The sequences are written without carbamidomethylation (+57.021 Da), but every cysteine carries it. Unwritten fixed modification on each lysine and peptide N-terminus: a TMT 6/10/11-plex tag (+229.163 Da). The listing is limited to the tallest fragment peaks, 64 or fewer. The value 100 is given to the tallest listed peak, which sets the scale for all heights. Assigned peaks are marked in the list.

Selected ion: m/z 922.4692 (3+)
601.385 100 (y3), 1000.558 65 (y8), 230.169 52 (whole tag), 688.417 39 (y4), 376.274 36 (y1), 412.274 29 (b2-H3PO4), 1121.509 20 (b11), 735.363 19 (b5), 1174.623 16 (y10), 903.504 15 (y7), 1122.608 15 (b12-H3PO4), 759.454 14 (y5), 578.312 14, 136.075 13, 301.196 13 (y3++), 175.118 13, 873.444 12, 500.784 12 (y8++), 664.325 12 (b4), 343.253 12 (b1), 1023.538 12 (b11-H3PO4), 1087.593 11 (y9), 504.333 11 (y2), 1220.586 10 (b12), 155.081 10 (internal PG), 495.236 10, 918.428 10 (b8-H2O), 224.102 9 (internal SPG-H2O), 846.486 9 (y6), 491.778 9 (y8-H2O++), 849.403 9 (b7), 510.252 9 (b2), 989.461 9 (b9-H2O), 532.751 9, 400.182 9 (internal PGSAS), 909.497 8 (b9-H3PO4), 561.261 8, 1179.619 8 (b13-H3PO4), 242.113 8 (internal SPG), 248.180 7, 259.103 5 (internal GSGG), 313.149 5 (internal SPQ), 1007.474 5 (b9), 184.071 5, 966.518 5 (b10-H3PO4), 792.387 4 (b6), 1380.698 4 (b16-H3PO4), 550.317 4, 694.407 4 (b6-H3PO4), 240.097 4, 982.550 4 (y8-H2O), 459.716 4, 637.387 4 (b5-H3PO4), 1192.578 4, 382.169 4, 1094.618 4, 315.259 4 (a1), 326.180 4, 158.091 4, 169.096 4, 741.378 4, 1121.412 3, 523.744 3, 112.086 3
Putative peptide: IS[Phospho]PGAGGSAGGVGSGGLSSPGSASPQK
Est. probability: 99%
Formula: C107[13C]8H192N31[15N]2O43P | Precursor error: +2.1 ppm | Bonds covered: 19 of 26 | Source protein: EF-hand domain-containing protein (CHLRE_09g399215v5, A0A2K3DEV8) | Taxon: Chlamydomonas reinhardtii | Measured neutral mass: 2764.386 Da | Order not fixed by the main ion series: P3-G4, S8-A9, G13-L17

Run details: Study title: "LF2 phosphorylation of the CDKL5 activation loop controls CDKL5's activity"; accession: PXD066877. The sample was taken from Chlamydomonas reinhardtii. The sample: method: TMT 6-plex, Q Exactive Plus. Peptides were generated by digestion with trypsin. The technique used to fragment the peptides was HCD.